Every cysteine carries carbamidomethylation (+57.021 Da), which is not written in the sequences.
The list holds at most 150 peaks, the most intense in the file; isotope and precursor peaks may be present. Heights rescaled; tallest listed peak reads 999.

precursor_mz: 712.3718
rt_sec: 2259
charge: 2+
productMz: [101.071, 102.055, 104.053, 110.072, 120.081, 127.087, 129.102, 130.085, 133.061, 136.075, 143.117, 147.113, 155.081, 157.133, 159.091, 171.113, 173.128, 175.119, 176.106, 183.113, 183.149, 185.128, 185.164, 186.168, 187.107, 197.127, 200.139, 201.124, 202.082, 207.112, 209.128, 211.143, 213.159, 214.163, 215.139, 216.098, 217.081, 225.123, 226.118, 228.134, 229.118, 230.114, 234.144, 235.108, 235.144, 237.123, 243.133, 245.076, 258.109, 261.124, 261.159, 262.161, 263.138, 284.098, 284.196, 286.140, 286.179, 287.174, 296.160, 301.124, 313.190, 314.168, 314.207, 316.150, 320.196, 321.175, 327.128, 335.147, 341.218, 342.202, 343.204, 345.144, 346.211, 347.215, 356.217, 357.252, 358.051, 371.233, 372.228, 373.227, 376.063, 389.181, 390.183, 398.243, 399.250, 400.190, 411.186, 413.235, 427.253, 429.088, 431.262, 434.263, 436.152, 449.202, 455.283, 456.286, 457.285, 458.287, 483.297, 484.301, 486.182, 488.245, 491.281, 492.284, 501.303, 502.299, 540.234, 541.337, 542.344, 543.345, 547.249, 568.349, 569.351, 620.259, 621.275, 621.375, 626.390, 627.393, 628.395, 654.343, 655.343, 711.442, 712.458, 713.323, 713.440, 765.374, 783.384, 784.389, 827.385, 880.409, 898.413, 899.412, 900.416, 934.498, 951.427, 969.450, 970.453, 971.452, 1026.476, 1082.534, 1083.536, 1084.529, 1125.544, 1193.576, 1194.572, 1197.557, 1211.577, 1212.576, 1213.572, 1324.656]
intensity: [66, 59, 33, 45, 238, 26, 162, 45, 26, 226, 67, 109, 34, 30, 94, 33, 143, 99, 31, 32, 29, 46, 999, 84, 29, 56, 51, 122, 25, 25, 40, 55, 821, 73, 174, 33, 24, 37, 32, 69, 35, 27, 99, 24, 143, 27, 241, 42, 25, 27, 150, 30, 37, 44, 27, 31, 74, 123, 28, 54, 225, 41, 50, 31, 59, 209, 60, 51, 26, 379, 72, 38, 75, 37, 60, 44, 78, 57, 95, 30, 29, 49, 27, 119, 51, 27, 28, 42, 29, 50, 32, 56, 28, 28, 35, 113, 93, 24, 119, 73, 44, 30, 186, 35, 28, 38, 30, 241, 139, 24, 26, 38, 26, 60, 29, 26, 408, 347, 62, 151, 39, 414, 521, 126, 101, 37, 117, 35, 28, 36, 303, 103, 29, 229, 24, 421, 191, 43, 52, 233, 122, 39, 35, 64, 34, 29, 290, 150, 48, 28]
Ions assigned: 185.164 [a2], 213.159 [b2], 969.450 [y9], 342.202 [b3], 898.413 [y8], 1211.577 [y11], 243.133 [internal-LE], 1082.534 [y10], 136.075 [Y immonium], 321.175 [y3], 970.453 [y9 13C], 491.281 [y5], 215.139 [internal-LE-CO], 129.102 [y1-H2O], 654.343 [y6], 1212.576 [y11 13C], 173.128 [internal-LS-CO], 1083.536 [y10 13C], 201.124 [internal-LS], 783.384 [y7], 147.113 [y1], 899.412 [y8 13C], 234.144 [y2], 186.168 [a2 13C], 214.163 [b2 13C], 343.204 [b3 13C], 143.117 [internal-GL-CO], 1193.576 [y11-H2O], 356.217 [internal-LEL], 102.055 [E immonium], 434.263 [y4], 314.207 [a3], 1213.572 [y11 13C2], 185.128 [internal-LA], 130.085 [y1-NH3], 971.452 [y9 13C2], 245.076 [internal-DE], 314.168 [internal-ELA], 655.343 [y6 13C], 765.374 [y7-H2O], 225.123 [internal-LE-H2O], 880.409 [y8-H2O], 492.284 [y5 13C], 455.283 [b4], 784.389 [y7 13C], 1194.572 [y11-H2O 13C], 171.113 [internal-GL], 183.113 [internal-LS-H2O], 157.133 [internal-LA-CO], 900.416 [y8 13C2], 427.253 [internal-LELA], 296.160 [internal-ELA-H2O], 1324.656 [y12], 217.081 [internal-DE-CO]
Putative peptide: VLELADEYGLSSK (prob. 0.99)
Calculated mass: 1422.7242 Da; Cleavages seen: 12 of 12; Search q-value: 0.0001; Observed mass: 1422.729 Da; Residues whose order the peaks leave open: none

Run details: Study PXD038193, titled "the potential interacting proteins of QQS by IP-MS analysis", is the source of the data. Species: Arabidopsis thaliana. Sample details: material: anthers; time: flower stage 12-15; genotype: QQS overexpression (35S:QQS-GFP); extract: anti-GFP immunoprecipitation. The protein sample was treated with trypsin for digestion. Mass spectrometer LTQ, fragmentation HCD.